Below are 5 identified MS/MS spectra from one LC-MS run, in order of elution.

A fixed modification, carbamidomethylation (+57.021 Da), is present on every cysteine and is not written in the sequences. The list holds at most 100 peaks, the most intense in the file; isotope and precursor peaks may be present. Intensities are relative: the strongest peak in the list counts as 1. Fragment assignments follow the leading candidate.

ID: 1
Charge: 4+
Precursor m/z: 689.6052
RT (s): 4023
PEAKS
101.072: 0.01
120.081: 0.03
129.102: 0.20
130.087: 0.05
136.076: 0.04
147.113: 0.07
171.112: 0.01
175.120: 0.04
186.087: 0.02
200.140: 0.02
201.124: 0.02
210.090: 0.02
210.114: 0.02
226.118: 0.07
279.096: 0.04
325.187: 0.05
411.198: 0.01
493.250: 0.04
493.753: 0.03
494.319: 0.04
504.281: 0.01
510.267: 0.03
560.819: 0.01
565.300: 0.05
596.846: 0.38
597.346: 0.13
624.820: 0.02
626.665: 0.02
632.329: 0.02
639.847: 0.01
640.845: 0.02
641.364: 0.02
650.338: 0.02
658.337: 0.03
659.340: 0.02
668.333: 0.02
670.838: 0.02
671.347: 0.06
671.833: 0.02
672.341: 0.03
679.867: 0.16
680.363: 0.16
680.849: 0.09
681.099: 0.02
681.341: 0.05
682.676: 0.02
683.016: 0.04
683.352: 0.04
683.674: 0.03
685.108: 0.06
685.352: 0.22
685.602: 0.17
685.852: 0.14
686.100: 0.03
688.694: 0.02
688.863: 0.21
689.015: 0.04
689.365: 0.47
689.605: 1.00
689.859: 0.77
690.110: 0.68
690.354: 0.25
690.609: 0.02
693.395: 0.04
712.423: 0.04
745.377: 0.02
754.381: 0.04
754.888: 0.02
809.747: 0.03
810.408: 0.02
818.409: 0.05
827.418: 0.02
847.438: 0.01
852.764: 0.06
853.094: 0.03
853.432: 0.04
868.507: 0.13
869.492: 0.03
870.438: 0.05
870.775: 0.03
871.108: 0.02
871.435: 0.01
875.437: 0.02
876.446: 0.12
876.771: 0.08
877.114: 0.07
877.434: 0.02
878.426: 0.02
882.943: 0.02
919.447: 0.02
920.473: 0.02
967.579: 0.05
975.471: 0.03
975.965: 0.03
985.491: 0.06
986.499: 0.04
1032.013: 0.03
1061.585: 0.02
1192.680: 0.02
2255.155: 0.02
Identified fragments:
y1 +K	147.113
y5	565.300
y6 +K	693.395
y9^2 +SNL	504.281
y10^2 +I	560.819
y13^2 +EEE	754.381
y15^2 +EK	882.943
y16^3 +L	626.665
y20^3	809.747
y21^3 +E	852.764
y22^3 +A	876.446
b2 +KA	200.140
b7	878.426
b10^2 +LEK	624.820
b16^2	975.471
b17^2 +L	1032.013
b21^3	827.418
b22^3 +E	870.438
y1-H2O	129.102
y1-NH3	130.087
y12-H2O^2	680.849
y12-NH3^2	681.341
y13-H2O^2	745.377
parent-H2O^4	685.108
parent-NH3^4	685.352
parent^4	689.605
immonium F	120.081
immonium Y	136.076
parent-NH3^4 M+1	685.602
parent-NH3^4 M+2	685.852
parent-NH3^4 M+3	686.100
parent^4 M+1	689.859
parent^4 M+2	690.110
y13^2 M+1	754.888
y21^3 M+1	853.094
y21^3 M+2	853.432
b22^3 M+1	870.775
b22^3 M+2	871.108
b22^3 M+3	871.435
b16^2 M+1	975.965
Potential peptides:
1. KAEEEYKLEKEEEISNLKAAFEK, probability 0.99
Mods: none | Chemical formula: C122H195N29O43 | Taxon: Homo sapiens

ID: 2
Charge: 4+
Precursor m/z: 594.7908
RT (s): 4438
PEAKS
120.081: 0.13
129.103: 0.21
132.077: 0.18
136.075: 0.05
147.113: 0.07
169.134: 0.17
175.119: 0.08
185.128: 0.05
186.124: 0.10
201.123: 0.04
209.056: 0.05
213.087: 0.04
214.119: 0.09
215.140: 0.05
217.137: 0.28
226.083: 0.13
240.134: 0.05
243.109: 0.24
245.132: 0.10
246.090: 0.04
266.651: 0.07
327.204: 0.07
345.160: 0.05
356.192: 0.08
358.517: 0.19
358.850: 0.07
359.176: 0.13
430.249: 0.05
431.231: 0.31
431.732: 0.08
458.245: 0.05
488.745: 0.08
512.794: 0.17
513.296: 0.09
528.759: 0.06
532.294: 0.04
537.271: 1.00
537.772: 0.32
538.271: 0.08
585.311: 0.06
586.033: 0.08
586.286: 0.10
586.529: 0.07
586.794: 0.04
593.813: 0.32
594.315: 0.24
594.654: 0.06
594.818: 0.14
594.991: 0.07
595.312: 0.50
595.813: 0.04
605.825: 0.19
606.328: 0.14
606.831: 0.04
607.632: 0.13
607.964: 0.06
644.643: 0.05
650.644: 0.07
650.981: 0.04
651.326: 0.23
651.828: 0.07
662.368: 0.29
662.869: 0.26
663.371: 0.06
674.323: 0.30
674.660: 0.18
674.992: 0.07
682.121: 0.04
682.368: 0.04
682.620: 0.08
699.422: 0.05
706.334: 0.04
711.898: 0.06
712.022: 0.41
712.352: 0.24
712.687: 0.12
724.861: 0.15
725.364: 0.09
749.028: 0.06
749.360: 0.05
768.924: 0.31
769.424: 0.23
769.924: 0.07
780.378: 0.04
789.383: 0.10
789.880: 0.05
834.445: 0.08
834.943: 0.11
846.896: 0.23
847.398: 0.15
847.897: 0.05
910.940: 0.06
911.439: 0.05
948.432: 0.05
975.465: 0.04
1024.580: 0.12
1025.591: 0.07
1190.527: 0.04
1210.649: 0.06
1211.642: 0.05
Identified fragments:
y1 +R	175.119
y4 +NSR	532.294
y4^2	266.651
y7^2 +LTD	431.231
y8^2 +D	488.745
y9^2 +P	537.271
y9^3	358.517
y11^2 +DI	651.326
y12^2 +F	724.861
y13^2 +E	789.383
y14^2 +D	846.896
y15^2 +K	910.940
y15^3	607.632
y16^2 +E	975.465
y16^3	650.644
y17^3 +A	674.323
y18^3 +L	712.022
b2 +NQ	243.109
b3 +L	356.192
b10	1190.527
y9-NH3^2	528.759
y13-H2O^2	780.378
b2-NH3	226.083
int LA	185.128
int PD	213.087
int LT	215.140
immonium F	120.081
y9^3 M+1	358.850
y7^2 M+1	431.732
y9^2 M+1	537.772
y9^2 M+2	538.271
y15^3 M+1	607.964
y16^3 M+1	650.981
y11^2 M+1	651.828
y17^3 M+1	674.660
y17^3 M+2	674.992
y18^3 M+1	712.352
y18^3 M+2	712.687
y12^2 M+1	725.364
y13^2 M+1	789.880
y14^2 M+1	847.398
y14^2 M+2	847.897
y15^2 M+1	911.439
Potential peptides:
1. NQLAEKDEFDIPDLTDNSRR, probability 0.99
Mods: none | Chemical formula: C99H158N30O38 | Taxon: Homo sapiens

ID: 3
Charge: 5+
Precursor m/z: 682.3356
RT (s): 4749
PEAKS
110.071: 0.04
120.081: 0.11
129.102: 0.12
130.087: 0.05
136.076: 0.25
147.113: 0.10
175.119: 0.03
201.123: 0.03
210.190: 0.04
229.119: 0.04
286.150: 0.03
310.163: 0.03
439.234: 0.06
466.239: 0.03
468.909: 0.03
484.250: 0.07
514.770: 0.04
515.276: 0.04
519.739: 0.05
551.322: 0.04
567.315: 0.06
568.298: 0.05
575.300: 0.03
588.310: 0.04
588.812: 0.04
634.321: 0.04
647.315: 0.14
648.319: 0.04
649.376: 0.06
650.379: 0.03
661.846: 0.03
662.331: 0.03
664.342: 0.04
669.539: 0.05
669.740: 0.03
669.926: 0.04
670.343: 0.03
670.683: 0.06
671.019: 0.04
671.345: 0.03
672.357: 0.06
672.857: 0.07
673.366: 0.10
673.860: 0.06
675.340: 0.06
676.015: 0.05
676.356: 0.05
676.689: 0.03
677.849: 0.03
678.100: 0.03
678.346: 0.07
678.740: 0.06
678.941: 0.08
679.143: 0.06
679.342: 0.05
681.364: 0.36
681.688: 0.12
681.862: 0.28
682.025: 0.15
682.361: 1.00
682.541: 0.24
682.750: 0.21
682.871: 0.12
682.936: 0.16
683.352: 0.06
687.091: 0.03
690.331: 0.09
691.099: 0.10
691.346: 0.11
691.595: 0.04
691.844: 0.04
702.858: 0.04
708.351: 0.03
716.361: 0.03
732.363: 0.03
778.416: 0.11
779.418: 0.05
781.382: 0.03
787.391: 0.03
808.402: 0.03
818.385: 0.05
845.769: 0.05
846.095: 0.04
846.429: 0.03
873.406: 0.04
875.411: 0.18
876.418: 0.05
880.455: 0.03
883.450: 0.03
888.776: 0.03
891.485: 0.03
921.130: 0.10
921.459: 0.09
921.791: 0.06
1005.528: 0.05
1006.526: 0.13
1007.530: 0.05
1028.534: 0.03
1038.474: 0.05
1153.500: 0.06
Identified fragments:
y1 +K	147.113
y5	551.322
y12^2	634.321
y13^2 +H	702.858
y13^3	468.909
y16^2 +FTL	883.450
y18^2 +PF	1005.528
y18^3	670.683
y19^3 +H	716.361
y22^3 +LM[Oxidation]Q	845.769
y23^3 +E	888.776
y24^3 +P	921.130
b2 +ER	286.150
b4 +PT	484.250
b5 +Y	647.315
b7 +PE	873.406
y1-H2O	129.102
y1-NH3	130.087
b4-H2O	466.239
parent-CH4SO^5	669.539
parent-H2O^5	678.740
parent-NH3^5	678.941
immonium H	110.071
immonium F	120.081
immonium Y	136.076
b5 M+1	648.319
parent-CH4SO^5 M+1	669.740
y18^3 M+1	671.019
parent-NH3^5 M+1	679.143
parent-NH3^5 M+2	679.342
y24^3 M+1	921.459
y24^3 M+2	921.791
Potential peptides:
1. ERPTYPELM[Oxidation]QHPFFTLHESKGTDVASFVK, probability 0.90
Mods: oxidation on M9 | Chemical formula: C155H231N39O46S | Taxon: Homo sapiens
Probable co-eluting peptide: KFYPLEIDYGQDEEAVK (3+, m/z 682.00): b3 439.234, y5 575.300, y6 690.331, b6 778.416, y7 818.385, y8 875.411, b8 1006.526, y9 1038.474, y10 1153.500

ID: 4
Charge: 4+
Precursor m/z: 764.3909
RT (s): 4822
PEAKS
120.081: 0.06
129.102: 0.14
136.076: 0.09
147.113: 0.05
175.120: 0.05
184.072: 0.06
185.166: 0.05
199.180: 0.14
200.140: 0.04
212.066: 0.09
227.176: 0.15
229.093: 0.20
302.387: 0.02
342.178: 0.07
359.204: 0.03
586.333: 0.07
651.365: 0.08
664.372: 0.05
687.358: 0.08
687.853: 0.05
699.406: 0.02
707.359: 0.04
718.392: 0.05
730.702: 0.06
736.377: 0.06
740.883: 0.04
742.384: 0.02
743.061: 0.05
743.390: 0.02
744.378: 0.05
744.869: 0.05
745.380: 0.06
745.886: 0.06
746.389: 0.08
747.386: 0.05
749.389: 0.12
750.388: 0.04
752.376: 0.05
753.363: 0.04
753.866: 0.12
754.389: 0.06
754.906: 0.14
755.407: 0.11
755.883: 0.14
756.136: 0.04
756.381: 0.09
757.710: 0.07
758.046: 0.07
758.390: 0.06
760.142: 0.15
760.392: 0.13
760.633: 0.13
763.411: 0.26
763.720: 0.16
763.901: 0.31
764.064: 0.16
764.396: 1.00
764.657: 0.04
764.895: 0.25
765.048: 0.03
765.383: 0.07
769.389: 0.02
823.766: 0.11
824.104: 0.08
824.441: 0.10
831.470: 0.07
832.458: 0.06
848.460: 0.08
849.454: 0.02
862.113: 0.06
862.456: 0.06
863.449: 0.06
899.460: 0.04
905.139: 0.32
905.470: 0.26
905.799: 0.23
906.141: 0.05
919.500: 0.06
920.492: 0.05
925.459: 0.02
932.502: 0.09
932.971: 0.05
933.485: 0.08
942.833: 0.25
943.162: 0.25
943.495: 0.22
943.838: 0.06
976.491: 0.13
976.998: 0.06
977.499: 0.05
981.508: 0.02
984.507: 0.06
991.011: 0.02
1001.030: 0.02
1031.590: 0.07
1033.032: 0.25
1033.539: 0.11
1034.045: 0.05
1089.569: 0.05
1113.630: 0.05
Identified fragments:
y1 +R	175.120
y3 +SP	359.204
y5 +NL	586.333
y6 +Y	749.389
y7 +V	848.460
y8 +A	919.500
y12^2	687.358
y13^2 +H	755.883
y21^3	823.766
y22^3 +D	862.113
y23^3 +E	905.139
y24^3 +I	942.833
b2 +NN	229.093
b3 +I	342.178
b19^3	736.377
b20^3 +V	769.389
b23^3 +YNL	899.460
b2-NH3	212.066
parent-NH3^4	760.142
parent^4	764.396
immonium F	120.081
immonium Y	136.076
y6 M+1	750.388
y13^2 M+1	756.381
parent-NH3^4 M+1	760.392
y21^3 M+1	824.104
y21^3 M+2	824.441
y22^3 M+1	862.456
y23^3 M+1	905.470
y23^3 M+2	905.799
y23^3 M+3	906.141
y24^3 M+1	943.162
y24^3 M+2	943.495
Potential peptides:
1. NNIEDVRLFLDSKHPGHYAVYNLSPR, probability 0.99
Mods: none | Chemical formula: C137H208N40O40 | Taxon: Homo sapiens

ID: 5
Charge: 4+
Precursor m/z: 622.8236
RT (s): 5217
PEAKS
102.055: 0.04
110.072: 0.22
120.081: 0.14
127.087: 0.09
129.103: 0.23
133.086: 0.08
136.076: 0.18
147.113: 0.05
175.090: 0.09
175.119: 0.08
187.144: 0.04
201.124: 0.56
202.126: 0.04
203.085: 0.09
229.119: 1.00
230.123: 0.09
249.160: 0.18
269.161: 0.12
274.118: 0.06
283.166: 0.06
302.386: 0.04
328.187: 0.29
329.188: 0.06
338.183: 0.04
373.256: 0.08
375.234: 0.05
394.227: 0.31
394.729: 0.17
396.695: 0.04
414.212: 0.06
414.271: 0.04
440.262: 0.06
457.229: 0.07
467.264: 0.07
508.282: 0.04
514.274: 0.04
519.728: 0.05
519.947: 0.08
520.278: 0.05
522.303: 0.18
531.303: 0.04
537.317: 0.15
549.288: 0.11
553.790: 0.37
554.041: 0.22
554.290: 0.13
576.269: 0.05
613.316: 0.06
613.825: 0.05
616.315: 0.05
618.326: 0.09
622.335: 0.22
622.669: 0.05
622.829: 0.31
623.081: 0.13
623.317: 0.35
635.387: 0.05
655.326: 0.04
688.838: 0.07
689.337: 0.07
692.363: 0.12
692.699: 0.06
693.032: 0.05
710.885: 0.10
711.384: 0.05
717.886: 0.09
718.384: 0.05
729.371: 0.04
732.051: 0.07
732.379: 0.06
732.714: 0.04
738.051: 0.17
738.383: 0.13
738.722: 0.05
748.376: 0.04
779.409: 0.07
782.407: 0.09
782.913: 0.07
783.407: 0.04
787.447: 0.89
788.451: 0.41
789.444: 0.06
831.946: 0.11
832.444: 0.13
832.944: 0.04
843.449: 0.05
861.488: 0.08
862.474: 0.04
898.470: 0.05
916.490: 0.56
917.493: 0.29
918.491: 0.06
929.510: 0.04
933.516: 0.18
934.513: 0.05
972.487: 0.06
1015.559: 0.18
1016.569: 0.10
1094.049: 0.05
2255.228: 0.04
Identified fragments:
y1 +R	175.119
y3 +IS	375.234
y4 +F	522.303
y5 +I	635.387
y8 +PSN	933.516
y8^2	467.264
y9^2 +K	531.303
y12^2 +MDI	710.885
y13^2 +H	779.409
y13^3	519.947
y18^3	692.363
y19^3 +H	738.051
y19^4	553.790
b3 +YIH	414.212
y8-NH3	916.490
b8-H2O^2	457.229
a2	249.160
parent-H2O^4	618.326
parent^4	622.829
int IHS	338.183
immonium H	110.072
immonium F	120.081
immonium Y	136.076
y13^3 M+1	520.278
y19^4 M+1	554.041
y19^4 M+2	554.290
parent^4 M+1	623.081
y18^3 M+1	692.699
y18^3 M+2	693.032
y12^2 M+1	711.384
y19^3 M+1	738.383
y19^3 M+2	738.722
y8-NH3 M+1	917.493
y8-NH3 M+2	918.491
y8 M+1	934.513
Potential peptides:
1. YIHSMSLVHMDIKPSNIFISR, probability 0.99
Mods: none | Chemical formula: C112H178N30O30S2 | Taxon: Homo sapiens

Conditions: Source organism: Homo sapiens. The sample: material: cultured breast cancer cells. Digestion of the proteins employed trypsin. Peptide fragmentation: HCD.